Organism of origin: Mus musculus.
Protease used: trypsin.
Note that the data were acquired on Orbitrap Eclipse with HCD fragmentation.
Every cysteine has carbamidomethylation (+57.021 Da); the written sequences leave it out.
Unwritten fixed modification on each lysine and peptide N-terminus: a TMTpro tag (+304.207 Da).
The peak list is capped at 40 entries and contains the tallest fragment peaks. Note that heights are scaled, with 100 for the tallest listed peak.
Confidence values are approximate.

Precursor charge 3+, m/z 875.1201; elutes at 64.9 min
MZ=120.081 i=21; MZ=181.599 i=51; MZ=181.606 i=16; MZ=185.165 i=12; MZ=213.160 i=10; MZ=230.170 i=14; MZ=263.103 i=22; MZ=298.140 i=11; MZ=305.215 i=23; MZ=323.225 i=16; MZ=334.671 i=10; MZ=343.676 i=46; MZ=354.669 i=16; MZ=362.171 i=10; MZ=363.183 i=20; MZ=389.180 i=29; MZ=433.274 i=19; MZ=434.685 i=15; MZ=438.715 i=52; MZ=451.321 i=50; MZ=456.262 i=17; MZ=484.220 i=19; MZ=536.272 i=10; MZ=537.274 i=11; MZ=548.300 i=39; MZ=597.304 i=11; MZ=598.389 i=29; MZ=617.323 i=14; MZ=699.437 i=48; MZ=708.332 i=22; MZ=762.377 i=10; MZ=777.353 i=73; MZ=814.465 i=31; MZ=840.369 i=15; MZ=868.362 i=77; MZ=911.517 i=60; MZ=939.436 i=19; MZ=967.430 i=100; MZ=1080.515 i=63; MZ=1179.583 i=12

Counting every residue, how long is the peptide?
Residue count: 18.

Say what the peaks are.
967.43 b6, 868.36 b5, 1080.52 b7, 911.52 y5, 451.32 y1, 699.44 y3, 548.30 b3, 814.47 y4, 598.39 y2, 305.22 tag ion, 708.33 b4, 263.10 internal-FD, 120.08 immonium F, 939.44 a6, 433.27 b2, 456.26 y5(2+), 840.37 a5, 1179.58 b8, 185.17 internal-VL-28, 362.17 internal-VFD, 213.16 internal-VL

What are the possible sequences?
GADCCVLVFDVTAPN(deam)TFK (99%)

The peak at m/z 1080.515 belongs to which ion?
The peak at m/z 1080.515 comes from b7, that is, the first 7 residues (GADCCVL), charge 1+.

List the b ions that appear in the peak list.
b2, b3, b4, b5, b6, b7 and b8.

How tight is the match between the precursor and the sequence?
The error is +2.5 ppm relative to the theoretical m/z of 875.1179.

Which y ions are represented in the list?
y1, y2, y3, y4 and y5.